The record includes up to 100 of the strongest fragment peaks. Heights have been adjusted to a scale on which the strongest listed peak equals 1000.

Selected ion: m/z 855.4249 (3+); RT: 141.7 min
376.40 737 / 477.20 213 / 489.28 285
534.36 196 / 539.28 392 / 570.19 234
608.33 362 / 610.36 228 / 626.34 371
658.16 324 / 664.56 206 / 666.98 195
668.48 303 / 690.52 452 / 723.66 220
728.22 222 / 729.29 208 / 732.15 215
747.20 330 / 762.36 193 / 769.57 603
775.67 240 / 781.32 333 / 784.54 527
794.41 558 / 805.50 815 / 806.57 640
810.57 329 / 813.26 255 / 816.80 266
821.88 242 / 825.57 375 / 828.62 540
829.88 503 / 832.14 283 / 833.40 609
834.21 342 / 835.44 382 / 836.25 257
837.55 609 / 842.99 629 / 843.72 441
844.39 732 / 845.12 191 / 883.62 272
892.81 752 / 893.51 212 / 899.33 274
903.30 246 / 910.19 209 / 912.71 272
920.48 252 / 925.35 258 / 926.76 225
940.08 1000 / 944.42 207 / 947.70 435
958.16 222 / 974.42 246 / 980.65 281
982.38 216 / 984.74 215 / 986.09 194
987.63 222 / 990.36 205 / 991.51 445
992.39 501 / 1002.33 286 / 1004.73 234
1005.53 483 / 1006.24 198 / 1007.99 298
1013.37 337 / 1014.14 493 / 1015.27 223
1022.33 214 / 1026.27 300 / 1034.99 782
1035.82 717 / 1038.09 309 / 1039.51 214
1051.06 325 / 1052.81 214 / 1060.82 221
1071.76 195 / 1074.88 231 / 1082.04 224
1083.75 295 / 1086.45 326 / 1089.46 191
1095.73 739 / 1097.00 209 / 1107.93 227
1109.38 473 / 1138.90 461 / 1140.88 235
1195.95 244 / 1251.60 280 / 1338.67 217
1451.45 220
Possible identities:
#1 [+229.1629]-EDPAYWFLSDENSLEYK[+229.1629] (0.90)
PTMs: a TMT 6/10/11-plex tag on the N-terminus and a TMT 6/10/11-plex tag on K17; Formula: C113[13C]8H172N22[15N]2O37; Calculated monoisotopic mass: 2563.2524 Da; Mass error: +0.2 ppm; Matched intensity: 16%; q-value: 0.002; Observed mass: 2563.253 Da
Identified fragments:
376.40	y1
539.28	y2
626.34	b8²⁺
668.48	y3
781.32	y4
805.50	b5
883.62	b13-H2O²⁺
892.81	b13²⁺
991.51	b6
1004.73	b15-H2O²⁺
1013.37	b15²⁺
1251.60	b8
1338.67	b9

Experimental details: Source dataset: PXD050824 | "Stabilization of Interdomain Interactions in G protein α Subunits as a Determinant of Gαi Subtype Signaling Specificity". The material is from Homo sapiens. enzyme=trypsin. Peptides were fragmented with CID and the spectra were recorded on Orbitrap Fusion. Fragment tolerance: 0.5 m/z.